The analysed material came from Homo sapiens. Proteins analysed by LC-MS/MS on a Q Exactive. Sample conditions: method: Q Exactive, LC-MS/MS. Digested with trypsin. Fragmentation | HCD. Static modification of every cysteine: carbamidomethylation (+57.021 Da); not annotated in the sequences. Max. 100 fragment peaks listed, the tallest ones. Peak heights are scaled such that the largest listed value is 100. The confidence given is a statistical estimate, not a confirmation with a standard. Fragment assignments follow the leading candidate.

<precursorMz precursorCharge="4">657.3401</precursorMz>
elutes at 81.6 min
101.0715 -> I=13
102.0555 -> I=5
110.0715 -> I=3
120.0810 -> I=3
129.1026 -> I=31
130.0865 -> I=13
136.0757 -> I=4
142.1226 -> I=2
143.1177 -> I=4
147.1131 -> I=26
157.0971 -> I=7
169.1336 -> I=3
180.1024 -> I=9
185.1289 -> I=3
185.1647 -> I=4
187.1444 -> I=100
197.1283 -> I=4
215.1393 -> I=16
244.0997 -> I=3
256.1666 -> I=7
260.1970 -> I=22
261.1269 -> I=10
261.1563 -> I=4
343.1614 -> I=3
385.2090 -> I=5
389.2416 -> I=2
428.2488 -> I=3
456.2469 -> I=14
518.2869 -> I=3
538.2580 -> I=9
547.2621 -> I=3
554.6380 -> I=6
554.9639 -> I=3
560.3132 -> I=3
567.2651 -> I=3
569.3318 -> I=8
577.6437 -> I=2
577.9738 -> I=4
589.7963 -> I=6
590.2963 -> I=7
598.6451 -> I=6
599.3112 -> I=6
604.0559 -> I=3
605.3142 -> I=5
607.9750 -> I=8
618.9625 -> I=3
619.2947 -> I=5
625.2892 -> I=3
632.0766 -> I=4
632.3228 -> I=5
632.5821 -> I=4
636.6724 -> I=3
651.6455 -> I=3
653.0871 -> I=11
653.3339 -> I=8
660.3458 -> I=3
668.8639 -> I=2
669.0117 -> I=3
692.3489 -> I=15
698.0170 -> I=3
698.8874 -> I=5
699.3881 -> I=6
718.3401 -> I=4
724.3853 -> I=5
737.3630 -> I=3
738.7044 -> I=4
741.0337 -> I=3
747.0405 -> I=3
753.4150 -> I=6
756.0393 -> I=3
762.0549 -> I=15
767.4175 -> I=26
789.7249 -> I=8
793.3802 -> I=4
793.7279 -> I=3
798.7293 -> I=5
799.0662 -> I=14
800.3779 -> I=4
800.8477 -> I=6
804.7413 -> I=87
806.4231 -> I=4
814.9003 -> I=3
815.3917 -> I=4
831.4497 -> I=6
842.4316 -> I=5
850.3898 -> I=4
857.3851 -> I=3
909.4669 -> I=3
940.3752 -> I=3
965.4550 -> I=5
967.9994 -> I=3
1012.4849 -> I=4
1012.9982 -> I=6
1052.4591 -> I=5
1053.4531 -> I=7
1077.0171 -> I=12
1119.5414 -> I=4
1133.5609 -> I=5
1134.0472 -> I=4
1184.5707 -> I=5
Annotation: 147.1131 y1+, 260.1970 y2+, 389.2416 y3+, 518.2869 y4+, 605.3142 y5+, 692.3489 y6+, 965.4550 y8+, 547.2621 y9++, 762.0549 y19+++, 804.7413 y20+++, 842.4316 y21+++, 632.0766 y21++++, 215.1393 b2+, 698.8874 b12++, 767.4175 b13++, 831.4497 b14++, 554.6380 b14+++, 607.9750 b15+++, 967.9994 b16++, 1119.5414 b19++, 789.7249 b20+++, 129.1026 y1-H2O+, 130.0865 y1-NH3+, 538.2580 y9-H2O++, 1133.5609 y19-H2O++, 1134.0472 y19-NH3++, 197.1283 b2-H2O+, 187.1444 a2+, 653.0871 precursor-NH3++++, 101.0715 immonium Q, 102.0555 immonium E, 110.0715 immonium H, 632.3228 y21++++ isotope, 653.3339 precursor-NH3++++ isotope, 699.3881 b12++ isotope
Best match: TIQANLSRQRVEHQCLSSEELK
Estimated probability: 0.99
PTMs: only the fixed ones
Formula: C108H184N36O38S
Theoretical neutral mass: 2625.3293 Da
Precursor error: +0.8 ppm
Backbone bonds with an ion: 13 of 21
Taxon: Homo sapiens
Observed mass: 2625.331 Da